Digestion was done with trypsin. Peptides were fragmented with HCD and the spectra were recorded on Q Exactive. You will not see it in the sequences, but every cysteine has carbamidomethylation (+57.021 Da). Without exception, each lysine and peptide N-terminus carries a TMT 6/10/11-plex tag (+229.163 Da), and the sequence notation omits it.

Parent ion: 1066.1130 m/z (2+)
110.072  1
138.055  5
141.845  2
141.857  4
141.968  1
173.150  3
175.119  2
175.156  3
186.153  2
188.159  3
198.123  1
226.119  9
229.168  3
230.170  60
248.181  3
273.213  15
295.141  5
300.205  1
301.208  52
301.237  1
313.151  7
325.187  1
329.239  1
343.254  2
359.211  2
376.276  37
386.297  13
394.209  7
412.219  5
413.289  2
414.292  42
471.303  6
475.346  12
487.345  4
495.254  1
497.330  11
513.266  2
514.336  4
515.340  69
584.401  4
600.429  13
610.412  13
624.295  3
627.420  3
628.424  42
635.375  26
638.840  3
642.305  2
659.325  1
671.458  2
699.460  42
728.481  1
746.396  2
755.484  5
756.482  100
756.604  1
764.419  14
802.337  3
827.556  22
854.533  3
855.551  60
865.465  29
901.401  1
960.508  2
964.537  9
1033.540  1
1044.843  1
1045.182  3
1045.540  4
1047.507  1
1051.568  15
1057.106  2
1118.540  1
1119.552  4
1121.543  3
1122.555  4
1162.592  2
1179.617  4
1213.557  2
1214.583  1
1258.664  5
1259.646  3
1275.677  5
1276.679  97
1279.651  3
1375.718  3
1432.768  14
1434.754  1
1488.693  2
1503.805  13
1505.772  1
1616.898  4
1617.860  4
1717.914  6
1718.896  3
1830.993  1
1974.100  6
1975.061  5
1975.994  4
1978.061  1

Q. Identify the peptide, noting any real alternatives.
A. AITIAGVPQSVTECVK
Confidence: 99%
Could also be: -

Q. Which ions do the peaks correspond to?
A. 198.123 -> int. PQ-CO, 226.119 -> int. PQ, 230.170 -> whole tag, 273.213 -> a1, 295.141 -> int. PQS-H2O, 301.208 -> b1, 313.151 -> int. PQS, 325.187 -> int. VPQ, 376.276 -> y1, 386.297 -> a2, 412.219 -> int. VPQS, 414.292 -> b2, 475.346 -> y2, 487.345 -> a3, 497.330 -> b3-H2O, 513.266 -> int. PQSVT, 515.340 -> b3, 600.429 -> a4, 610.412 -> b4-H2O, 628.424 -> b4, 635.375 -> y3, 638.840 -> y9++, 642.305 -> int. PQSVTE, 699.460 -> b5, 756.482 -> b6, 764.419 -> y4, 827.556 -> a7, 855.551 -> b7, 865.465 -> y5, 964.537 -> y6, 1051.568 -> y7, 1057.106 -> precursor-H2O++, 1162.592 -> y8-NH3, 1179.617 -> y8, 1258.664 -> y9-H2O, 1259.646 -> y9-NH3, 1276.679 -> y9, 1432.768 -> y11, 1503.805 -> y12, 1616.898 -> y13

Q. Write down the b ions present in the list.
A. b1, b2, b3, b4, b5, b6 and b7.

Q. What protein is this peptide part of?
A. Poly(rC)-binding protein 1 (PCBP1, Q15365), residues 145 to 160.

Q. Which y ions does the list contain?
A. y1, y2, y3, y4, y5, y6, y7, y8, y9, y11, y12 and y13.